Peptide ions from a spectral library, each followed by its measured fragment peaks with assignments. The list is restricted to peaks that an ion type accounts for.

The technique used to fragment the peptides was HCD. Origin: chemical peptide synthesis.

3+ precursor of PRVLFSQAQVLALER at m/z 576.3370
601.368: 100 y5
700.432: 76 y6
488.283: 62 y4
120.081: 43 immonium F
899.520: 42 b8
175.119: 36 y1
613.384: 32 b5
466.315: 27 b4
1027.570: 24 b9
682.406: 21 b6-H2O
871.516: 21 a8
417.247: 20 y3
811.470: 18 y7-NH3
185.129: 14 internal LA
200.103: 13 internal QA
405.739: 13 b7-H2O++
414.740: 13 b7++
157.134: 12 internal LA-CO
585.390: 12 a5
287.136: 12 y2-NH3
254.162: 11 b2
999.580: 10 a9
304.162: 10 y2
350.714: 8 b6++
450.259: 8 b8++
Probability correct: 99%

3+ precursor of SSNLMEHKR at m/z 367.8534
464.244: 100 y7++
507.760: 77 y8++
407.223: 33 y6++
147.076: 29 a2
700.356: 29 y5
361.848: 25 p-H2O+++
455.733: 23 y7-NH3++
175.071: 20 b2
350.681: 20 y5++
569.314: 19 y4
499.250: 17 y8-NH3++
175.119: 15 y1
440.271: 10 y3
220.640: 6 y3++
110.071: 6 immonium H
102.055: 6 immonium E
202.082: 6 internal SN
Probability correct: 99%

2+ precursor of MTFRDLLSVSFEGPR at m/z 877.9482
329.193: 100 y3
868.942: 91 p-H2O++
1426.710: 63 b12
1219.633: 41 y11
1104.604: 39 y10
991.516: 34 y9
312.167: 31 y3-NH3
651.291: 25 b5
692.335: 25 y6
255.146: 22 y2-NH3
1398.714: 21 a12
860.435: 18 b7-NH3
1063.563: 17 b9
175.119: 17 y1
536.263: 16 b4
1483.715: 15 b13
1150.596: 14 b10
1269.670: 14 a11
791.405: 14 y7
120.080: 13 immonium F
634.263: 11 b5-NH3
233.095: 10 b2
1297.660: 9 b11
747.351: 9 b6-NH3
761.903: 9 y13++
1035.568: 8 a9
519.238: 8 b4-NH3
1201.615: 7 y11-H2O
764.379: 7 b6
Probability correct: 99%

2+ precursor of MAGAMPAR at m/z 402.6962
602.307: 100 y6
673.344: 60 y7
175.090: 37 a2
203.085: 23 b2
343.209: 18 y3
474.249: 16 y4
104.053: 14 immonium M
260.106: 9 b3
545.285: 8 y5
175.119: 7 y1
331.143: 4 b4
303.148: 4 a4
326.183: 4 y3-NH3
393.693: 2 p-H2O++
Probability correct: 99%

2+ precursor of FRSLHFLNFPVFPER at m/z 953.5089
175.119: 100 y1
287.149: 45 b2-NH3
744.403: 41 y6
120.080: 39 immonium F
384.189: 39 y3-NH3
401.214: 37 y3
1265.675: 37 y10
1118.600: 32 y9
508.277: 30 b8++
1134.626: 30 a9
110.071: 28 immonium H
581.810: 27 b9++
1402.717: 22 y11
944.995: 21 p-NH3++
1005.523: 20 y8
1162.613: 19 b9
572.801: 18 b9-H2O++
304.176: 18 b2
624.327: 18 b5-NH3
374.183: 15 b3-NH3
531.256: 15 y4-NH3
391.207: 14 b3
Probability correct: 99%